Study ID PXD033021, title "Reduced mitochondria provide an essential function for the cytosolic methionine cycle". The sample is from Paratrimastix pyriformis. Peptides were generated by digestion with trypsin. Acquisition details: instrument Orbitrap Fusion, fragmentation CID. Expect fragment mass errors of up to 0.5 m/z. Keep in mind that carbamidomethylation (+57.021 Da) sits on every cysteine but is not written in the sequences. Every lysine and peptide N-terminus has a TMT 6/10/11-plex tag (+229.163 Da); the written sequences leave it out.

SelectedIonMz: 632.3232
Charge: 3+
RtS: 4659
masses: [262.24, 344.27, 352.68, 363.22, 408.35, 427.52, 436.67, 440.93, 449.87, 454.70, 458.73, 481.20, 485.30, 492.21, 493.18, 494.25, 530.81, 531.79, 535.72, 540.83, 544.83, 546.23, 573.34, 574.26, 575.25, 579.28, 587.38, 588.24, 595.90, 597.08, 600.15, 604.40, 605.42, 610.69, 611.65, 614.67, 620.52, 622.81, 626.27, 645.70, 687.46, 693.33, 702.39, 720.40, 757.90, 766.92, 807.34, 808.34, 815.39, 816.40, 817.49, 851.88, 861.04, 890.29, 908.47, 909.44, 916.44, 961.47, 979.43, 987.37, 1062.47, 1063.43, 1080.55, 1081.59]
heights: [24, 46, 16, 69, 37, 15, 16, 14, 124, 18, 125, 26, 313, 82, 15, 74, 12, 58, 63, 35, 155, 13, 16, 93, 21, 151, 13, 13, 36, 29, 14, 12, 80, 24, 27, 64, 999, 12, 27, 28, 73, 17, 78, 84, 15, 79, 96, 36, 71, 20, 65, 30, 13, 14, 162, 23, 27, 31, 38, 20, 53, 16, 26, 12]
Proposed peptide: DTQLQTATSDLETSR
Probability correct: 99%
Bond coverage: 10 of 14
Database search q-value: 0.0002
Protein: Uncharacterized protein (PAPYR_6897, A0ABQ8UGV2)
Protein positions: 1434-1448
Measured neutral mass: 1893.948 Da
Order not fixed by the main ion series: D1-Q3, D10-L11, S14-R15
Fragment annotation: y2 at 262.24; y3 at 363.22; y4 at 492.21; y6 at 720.40; y7 at 807.34; y8 at 908.47; y9 at 979.43; y10 at 1080.55; y10²⁺ at 540.83; b3 at 574.26; b4 at 687.46; b5 at 815.39; b6 at 916.44; b6²⁺ at 458.73; b7²⁺ at 494.25; b8²⁺ at 544.83; b13²⁺ at 817.49; y9-H2O at 961.47; y10-H2O at 1062.47; y10-H2O²⁺ at 531.79; b7-H2O²⁺ at 485.30; b9-H2O²⁺ at 579.28; b14-H2O²⁺ at 851.88; y4 M+1 at 493.18; b3 M+1 at 575.25; y7 M+1 at 808.34; b5 M+1 at 816.40; y8 M+1 at 909.44; y10-H2O M+1 at 1063.43; y10 M+1 at 1081.59